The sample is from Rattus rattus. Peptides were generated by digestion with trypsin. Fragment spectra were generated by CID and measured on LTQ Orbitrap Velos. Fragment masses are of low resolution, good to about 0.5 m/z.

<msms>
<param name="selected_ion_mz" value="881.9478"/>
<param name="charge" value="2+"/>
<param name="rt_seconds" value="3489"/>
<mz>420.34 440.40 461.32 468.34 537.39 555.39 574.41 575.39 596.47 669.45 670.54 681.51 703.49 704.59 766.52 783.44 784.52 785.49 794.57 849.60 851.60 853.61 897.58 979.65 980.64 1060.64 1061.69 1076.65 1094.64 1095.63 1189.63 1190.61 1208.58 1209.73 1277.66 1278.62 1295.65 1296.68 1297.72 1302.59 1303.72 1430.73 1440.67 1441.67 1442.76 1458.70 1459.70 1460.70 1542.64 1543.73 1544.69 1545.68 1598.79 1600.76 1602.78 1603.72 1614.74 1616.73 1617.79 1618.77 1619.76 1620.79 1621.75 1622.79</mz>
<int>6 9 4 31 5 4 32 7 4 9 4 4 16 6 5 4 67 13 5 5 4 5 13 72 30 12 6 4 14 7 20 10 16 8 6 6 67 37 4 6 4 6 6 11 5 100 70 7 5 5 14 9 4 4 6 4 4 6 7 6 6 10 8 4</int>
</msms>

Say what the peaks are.
y4 (461.32) | y5 (574.41) | y6 (703.49) | y8 (979.65) | y9 (1094.64) | y10 (1208.58) | y11 (1295.65) | b1 (468.34) | b2 (555.39) | b3 (669.45) | b4 (784.52) | b5 (897.58) | b6 (1060.64) | b7 (1189.63) | b8 (1302.59) | b9 (1430.73) | y9-18 (1076.65) | y11-18 (1277.66) | y11-17 (1278.62) | b2-18 (537.39) | b4-18 (766.52) | a1 (440.40) | y5 isotope (575.39) | b3 isotope (670.54) | y6 isotope (704.59) | b4 isotope (785.49) | y8 isotope (980.64) | b6 isotope (1061.69) | y9 isotope (1095.63) | b7 isotope (1190.61) | y10 isotope (1209.73) | y11 isotope (1296.68) | b8 isotope (1303.72)

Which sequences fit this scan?
[iTRAQ8plex]-YSNDLYELQASR (prob. 99%)

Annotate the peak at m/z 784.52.
The ion b4 accounts for m/z 784.52: the first 4 residues (YSND), charge 1+.

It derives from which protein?
Host cell factor 1 (Hcfc1, D3ZN95, Rattus norvegicus), residues 106 to 117.

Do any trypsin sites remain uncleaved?
Missed cleavages: none.